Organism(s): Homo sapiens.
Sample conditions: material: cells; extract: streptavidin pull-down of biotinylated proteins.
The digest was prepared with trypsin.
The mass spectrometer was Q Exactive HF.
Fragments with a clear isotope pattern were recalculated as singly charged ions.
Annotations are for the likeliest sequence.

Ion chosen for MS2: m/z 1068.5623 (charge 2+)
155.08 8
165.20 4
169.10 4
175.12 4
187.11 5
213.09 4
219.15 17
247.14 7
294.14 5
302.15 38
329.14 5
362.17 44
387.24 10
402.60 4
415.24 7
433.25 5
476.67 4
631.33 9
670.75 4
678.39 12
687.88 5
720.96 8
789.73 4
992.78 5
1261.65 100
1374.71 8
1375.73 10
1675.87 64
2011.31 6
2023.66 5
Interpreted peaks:
y1 175.12
y6 678.39
y12 1261.65
y12++ 631.33
y13 1374.71
y16 1675.87
b2 247.14
b3 362.17
a2 219.15
internal PG 155.08
internal PGF 302.15
internal AQE 329.14
internal PGFL 415.24
Best candidate: FVDVPGFLPGTAQEYGGIIR
Est. probability: 0.90
Modifications: none
Molecular formula: C100H150N24O28
Precursor error: +2.3 ppm
Protein's organism: Homo sapiens
Cleavage: one end was not made by the enzyme